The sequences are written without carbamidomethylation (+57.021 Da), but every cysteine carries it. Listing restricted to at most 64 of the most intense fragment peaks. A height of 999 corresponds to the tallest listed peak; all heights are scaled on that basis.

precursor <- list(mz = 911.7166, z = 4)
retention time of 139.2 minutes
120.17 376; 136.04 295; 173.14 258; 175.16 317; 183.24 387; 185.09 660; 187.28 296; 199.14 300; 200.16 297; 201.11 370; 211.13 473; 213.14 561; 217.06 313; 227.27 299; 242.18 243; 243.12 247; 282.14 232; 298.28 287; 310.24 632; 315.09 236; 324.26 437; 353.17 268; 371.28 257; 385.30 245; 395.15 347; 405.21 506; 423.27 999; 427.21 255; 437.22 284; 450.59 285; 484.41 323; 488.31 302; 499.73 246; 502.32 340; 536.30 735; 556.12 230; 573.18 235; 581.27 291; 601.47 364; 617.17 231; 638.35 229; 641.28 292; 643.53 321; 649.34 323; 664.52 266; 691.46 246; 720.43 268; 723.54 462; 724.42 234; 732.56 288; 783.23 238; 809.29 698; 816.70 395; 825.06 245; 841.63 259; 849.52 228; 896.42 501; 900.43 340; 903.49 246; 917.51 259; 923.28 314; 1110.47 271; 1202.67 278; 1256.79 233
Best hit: (+26)-DAPLLIAVTVLTSM(ox)ETSDLHDLGVTLSPAEHAER
Estimated confidence: 0.40
Runners-up: another sequence or form [0.60]
Matched peaks:
ion	m/z
y(1)	175.16
a(2)	185.09
b(2)	213.14
a(3)	282.14
b(3)	310.24
b(4)-H2O or y(7)²⁺	405.21
b(4)	423.27
b(5)	536.30
y(5)	641.28
b(6)	649.34
b(7)	720.43
y(7)	809.29
b(16)²⁺	849.52
y(8)	896.42
y(10)	1110.47
y(23)²⁺	1256.79

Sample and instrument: Conditions of this sample: organism: Salmonella enterica serovar Typhimurium; material: cells; medium: M9CA medium with glucose. Enzymatic digestion was performed using trypsin. Data were collected on Orbitrap Fusion Lumos. MS2 resolution: low (0.5 m/z tolerance).